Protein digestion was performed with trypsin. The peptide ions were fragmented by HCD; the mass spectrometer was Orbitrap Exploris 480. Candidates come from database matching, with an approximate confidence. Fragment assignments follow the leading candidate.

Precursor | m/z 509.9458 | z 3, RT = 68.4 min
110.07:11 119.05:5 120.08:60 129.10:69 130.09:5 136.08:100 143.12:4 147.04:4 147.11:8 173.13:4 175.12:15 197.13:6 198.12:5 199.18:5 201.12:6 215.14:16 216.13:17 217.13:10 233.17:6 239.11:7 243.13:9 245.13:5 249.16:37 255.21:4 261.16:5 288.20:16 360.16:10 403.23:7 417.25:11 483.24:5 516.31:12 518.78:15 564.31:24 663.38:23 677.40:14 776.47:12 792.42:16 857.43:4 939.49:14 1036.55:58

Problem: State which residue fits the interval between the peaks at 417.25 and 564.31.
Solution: Here the gap is 147.06, a match for phenylalanine (F) with its residue mass of 147.07.

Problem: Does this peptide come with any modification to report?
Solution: No modification to report.

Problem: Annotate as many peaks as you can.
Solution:
- imm F, 120.08
- imm Y, 136.08
- int IS-CO, 173.13
- y1+, 175.12
- int SK-H2O, 198.12
- int IS, 201.12
- int EL-CO, 215.14
- int SK, 216.13
- int PF-CO, 217.13
- int LF-CO, 233.17
- int EL, 243.13
- int PF, 245.13
- a2+, 249.16
- int LF, 261.16
- y2+, 288.20
- int PFD, 360.16
- y3+, 417.25
- y8++, 518.78
- y4+, 564.31
- y5+, 677.40
- y6+, 792.42
- y7+, 939.49
- y8+, 1036.55

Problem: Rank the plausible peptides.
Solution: YISKPFDLFELR
Confidence: firm, 99%
Close rivals: none

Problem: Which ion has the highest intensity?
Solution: That peak, m/z 136.08, is imm Y: the immonium ion of tyrosine.

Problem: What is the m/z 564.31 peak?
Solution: The ion at m/z 564.31 is y4+, corresponding to the last 4 residues (FELR), charge 1+.